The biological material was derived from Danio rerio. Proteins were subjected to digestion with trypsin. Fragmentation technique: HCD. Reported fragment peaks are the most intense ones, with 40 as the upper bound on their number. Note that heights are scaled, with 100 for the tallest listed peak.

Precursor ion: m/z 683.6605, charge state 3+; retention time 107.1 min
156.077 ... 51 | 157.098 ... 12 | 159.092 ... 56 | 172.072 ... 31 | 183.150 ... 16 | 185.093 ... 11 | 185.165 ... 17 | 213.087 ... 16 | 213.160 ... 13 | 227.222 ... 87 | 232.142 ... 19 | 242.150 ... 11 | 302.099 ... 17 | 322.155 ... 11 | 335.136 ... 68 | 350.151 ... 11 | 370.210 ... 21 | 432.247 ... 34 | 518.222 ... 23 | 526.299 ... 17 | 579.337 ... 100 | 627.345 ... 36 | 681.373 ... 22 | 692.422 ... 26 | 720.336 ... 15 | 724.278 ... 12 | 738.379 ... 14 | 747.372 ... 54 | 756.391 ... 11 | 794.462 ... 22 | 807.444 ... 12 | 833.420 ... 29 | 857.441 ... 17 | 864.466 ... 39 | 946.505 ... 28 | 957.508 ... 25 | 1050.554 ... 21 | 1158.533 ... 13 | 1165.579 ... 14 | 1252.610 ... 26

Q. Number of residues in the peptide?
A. Residues: 17.

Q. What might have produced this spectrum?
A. NGYLYWSDWGDIPHIGR
Chance of being right: 99%
Could also be: none

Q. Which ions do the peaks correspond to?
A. 579.337 y5, 335.136 b3, 159.092 imm(W), 864.466 y8, 172.072 b2, 692.422 y6, 1252.610 y11, 1050.554 y9, 232.142 y2, 1165.579 y10, 807.444 y7
Probable co-eluting peptide: WFGSDMLQQPLPSMPSTK (3+), giving 432.247 y4, 724.278 b6, 747.372 y7, 957.508 y9